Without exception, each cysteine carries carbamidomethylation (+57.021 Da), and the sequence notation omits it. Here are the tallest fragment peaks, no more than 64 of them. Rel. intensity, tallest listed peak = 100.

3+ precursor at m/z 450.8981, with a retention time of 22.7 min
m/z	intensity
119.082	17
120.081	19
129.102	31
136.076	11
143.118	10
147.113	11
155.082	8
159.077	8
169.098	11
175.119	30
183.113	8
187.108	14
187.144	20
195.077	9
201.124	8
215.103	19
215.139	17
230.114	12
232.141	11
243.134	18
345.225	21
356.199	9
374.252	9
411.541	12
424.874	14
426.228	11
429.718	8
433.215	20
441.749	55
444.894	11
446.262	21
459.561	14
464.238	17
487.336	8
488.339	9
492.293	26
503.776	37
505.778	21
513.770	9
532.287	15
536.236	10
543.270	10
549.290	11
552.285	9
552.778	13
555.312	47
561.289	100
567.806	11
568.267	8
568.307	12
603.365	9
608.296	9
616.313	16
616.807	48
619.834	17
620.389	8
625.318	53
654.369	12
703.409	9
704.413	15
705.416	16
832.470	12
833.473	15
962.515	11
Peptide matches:
* TQDDRDKFLGR 0.99
Modified residues: none; Calculated monoisotopic mass: 1349.6688 Da; Precursor mass error: +2.7 ppm; Intensity explained: 40%; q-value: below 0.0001
Fragment matches: 120.081 is immonium F; 175.119 is y1; 230.114 is b2; 232.141 is y2; 345.225 is y3; 444.894 is precursor-H2O(3+); 446.262 is y7(2+); 492.293 is y4; 503.776 is y8(2+); 552.285 is y9-H2O(2+); 552.778 is y9-NH3(2+); 561.289 is y9(2+); 603.365 is y5-NH3; 616.313 is y10-H2O(2+); 616.807 is y10-NH3(2+); 620.389 is y5; 625.318 is y10(2+)

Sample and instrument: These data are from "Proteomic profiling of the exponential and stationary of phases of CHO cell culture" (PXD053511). The analysed material came from Cricetulus griseus. A non-antibody-producing CHO-K1GS cell line was grown in shake flasks to compare the proteome of exponential and stationary growth phases. Cells were harvested at 96 h (exponential, n = 4 flasks) and at 168 h (stationary, n = 4 flasks) after seeding. The sample: strain: CHO-K1GS (non-antibody producing); material: cell pellet; medium: CD FortiCHO with 4 mM L-glutamine; treatment: cycloheximide before harvest; dose: 100 µg/ml for 5 min; time: 96 h (exponential phase). The proteins had been digested by trypsin. Instrument: Orbitrap Eclipse; fragmentation: HCD.